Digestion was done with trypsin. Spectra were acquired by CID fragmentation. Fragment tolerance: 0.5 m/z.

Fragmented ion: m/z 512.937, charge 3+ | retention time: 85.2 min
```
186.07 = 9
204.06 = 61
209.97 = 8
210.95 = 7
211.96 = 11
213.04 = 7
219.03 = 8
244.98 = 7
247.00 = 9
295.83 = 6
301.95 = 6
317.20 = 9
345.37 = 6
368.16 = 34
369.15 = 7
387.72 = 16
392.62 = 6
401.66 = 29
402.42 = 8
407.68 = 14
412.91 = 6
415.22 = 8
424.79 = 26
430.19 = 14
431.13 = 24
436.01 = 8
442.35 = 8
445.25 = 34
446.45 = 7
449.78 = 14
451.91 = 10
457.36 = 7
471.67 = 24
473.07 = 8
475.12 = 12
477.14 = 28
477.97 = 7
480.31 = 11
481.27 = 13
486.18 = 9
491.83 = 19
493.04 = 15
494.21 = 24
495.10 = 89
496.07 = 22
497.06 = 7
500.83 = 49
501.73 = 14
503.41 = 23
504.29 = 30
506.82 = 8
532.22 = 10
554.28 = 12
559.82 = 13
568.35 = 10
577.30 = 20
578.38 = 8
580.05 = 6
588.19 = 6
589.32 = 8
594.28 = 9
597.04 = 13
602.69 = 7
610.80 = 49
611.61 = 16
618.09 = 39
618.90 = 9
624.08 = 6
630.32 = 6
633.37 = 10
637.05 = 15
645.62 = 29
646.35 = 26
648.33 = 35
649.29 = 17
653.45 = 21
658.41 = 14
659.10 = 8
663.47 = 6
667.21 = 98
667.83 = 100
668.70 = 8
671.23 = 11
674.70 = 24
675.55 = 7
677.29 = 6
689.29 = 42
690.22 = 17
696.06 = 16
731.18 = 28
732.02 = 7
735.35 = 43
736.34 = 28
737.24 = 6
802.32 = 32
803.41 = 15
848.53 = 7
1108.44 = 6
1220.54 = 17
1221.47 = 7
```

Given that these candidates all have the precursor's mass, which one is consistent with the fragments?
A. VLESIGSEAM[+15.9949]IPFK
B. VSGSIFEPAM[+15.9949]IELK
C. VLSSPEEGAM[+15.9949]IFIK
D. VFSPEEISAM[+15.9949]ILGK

Pick D, VFSPEEISAM[+15.9949]ILGK.

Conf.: 99%
Assignments:
186.07	y2-H2O
204.06	y2
219.03	a2
247.00	b2
317.20	y3
368.16	y7++
392.62	b7-H2O++
401.66	b7++
424.79	y8++
430.19	y4
431.13	b4
445.25	b8++
471.67	b9-H2O++
532.22	a5
554.28	b10++ or y10++
577.30	y5
578.38	y5 isotope
610.80	b11++
630.32	y6-H2O
648.33	y6
649.29	y6 isotope
658.41	b12-H2O++
667.83	b12++
671.23	b6-H2O
689.29	b6
690.22	b6 isotope
696.06	b13++
735.35	y7
802.32	b7
803.41	b7 isotope
848.53	y8
1220.54	b11
1221.47	b11 isotope